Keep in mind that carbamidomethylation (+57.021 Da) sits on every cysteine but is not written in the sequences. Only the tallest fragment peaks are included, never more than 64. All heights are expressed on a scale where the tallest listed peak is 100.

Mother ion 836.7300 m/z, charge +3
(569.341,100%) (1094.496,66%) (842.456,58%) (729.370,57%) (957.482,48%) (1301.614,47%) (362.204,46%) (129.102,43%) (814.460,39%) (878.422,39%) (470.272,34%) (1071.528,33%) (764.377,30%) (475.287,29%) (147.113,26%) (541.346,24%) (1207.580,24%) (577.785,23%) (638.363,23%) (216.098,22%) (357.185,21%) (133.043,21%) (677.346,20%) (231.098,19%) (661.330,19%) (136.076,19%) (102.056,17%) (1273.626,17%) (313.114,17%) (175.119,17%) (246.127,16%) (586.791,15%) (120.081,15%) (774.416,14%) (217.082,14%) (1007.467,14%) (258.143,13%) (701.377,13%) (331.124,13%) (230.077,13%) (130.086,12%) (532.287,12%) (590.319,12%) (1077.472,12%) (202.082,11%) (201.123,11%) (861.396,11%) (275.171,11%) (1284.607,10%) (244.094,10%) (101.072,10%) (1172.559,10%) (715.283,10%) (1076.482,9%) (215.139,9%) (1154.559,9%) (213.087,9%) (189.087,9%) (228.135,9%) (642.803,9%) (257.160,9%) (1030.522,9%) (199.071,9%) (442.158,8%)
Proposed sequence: RAELVCLN(deam)NTEISENSSDLSQK (90%)
Error: -5.1 ppm | Matched intensity: 86% | Protein: Ankycorbin (RAI14, Q9P0K7) | Residues: 463-484 | Protein's organism: Homo sapiens | Measured neutral mass: 2507.168 Da
Fragment assignments:
imm(Q)	101.072
imm(E)	102.056
y1-H2O	129.102
y1-NH3	130.086
imm(C(cam))	133.043
y1	147.113
int. SE-CO	189.087
int. SE-H2O	199.071
int. IS	201.123
int. NS	202.082
int. TE-H2O	213.087
int. NT	216.098
int. SE	217.082
int. N(deam)N	230.077
int. TE	231.098
int. EN	244.094
y2-H2O	257.160
y2-NH3	258.143
y2	275.171
int. N(deam)NT-H2O	313.114
int. N(deam)NT	331.124
b3	357.185
y3	362.204
b4	470.272
y4	475.287
a5	541.346
b5	569.341
b10-H2O^2	577.785
b10^2	586.791
y5	590.319
b11-NH3^2	642.803
y6	677.346
a6	701.377
b6	729.370
y7	764.377
a7	814.460
b7	842.456
y8-NH3	861.396
y8	878.422
b8	957.482
y9	1007.467
b9	1071.528
y10-H2O	1076.482
y10-NH3	1077.472
y10	1094.496
b10-H2O	1154.559
y11	1207.580
a11	1273.626
b11	1301.614

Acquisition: Source organism: Homo sapiens. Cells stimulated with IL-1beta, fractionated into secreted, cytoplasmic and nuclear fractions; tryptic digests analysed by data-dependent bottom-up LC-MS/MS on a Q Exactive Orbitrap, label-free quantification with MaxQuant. Sample conditions: strain: HUVEC (primary human umbilical vein endothelial cells); material: endothelial cells; treatment: interleukin 1-beta; extract: nuclear protein fraction; method: label-free DDA, Q Exactive. The proteins underwent trypsin digestion. Frag. method: HCD.